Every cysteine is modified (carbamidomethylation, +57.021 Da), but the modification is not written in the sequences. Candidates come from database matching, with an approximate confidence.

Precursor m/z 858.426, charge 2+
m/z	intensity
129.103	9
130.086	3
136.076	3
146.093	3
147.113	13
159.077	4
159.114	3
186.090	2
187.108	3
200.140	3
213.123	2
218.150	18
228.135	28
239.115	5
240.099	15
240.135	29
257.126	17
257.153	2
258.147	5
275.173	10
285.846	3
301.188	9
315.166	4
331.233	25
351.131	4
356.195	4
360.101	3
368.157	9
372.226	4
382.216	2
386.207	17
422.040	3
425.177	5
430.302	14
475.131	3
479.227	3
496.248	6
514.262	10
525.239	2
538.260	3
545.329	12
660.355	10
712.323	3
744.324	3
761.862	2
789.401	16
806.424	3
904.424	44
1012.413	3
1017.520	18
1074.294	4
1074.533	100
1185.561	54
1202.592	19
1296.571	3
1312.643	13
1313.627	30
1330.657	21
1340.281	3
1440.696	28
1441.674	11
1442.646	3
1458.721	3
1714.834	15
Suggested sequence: ASVQQQGLDEDDVLAK
Probability correct: 0.99
Also possible: nothing close
Molecular formula: C71H118N20O29; Intensity explained: 82%; Bond coverage: 14 of 15; Precursor neutral mass: 1714.837 Da
Fragment annotation: 129.10 (y1-H2O), 130.09 (y1-NH3), 147.11 (y1), 159.08 (b2), 159.11 (int(SV-CO)), 186.09 (int(QG)), 187.11 (int(SV)), 200.14 (y2-H2O), 218.15 (y2), 228.14 (int(VQ)), 240.14 (b3-H2O), 257.13 (int(QQ)), 258.15 (b3), 315.17 (int(SVQ)), 331.23 (y3), 356.20 (int(VQQ)), 386.21 (b4), 430.30 (y4), 475.13 (int(DEDD)), 496.25 (b5-H2O), 514.26 (b5), 545.33 (y5), 660.36 (y6), 789.40 (y7), 904.42 (y8), 1017.52 (y9), 1074.53 (y10), 1185.56 (y11-NH3), 1202.59 (y11), 1312.64 (y12-H2O), 1313.63 (y12-NH3), 1330.66 (y12), 1440.70 (y13-H2O), 1441.67 (y13-NH3), 1458.72 (y13)

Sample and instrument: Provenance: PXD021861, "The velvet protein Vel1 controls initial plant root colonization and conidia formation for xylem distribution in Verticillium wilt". The sample originates from Verticillium dahliae JR2. Experimental condition: strain: JR2; material: mycelium; medium: potato dextrose medium; time: 72 h growth; extract: GFP-Trap affinity pull-down. Peptides were produced with trypsin as the protease. The data come from Q Exactive HF. Charge deconvolution was applied to those fragments whose charge was readable.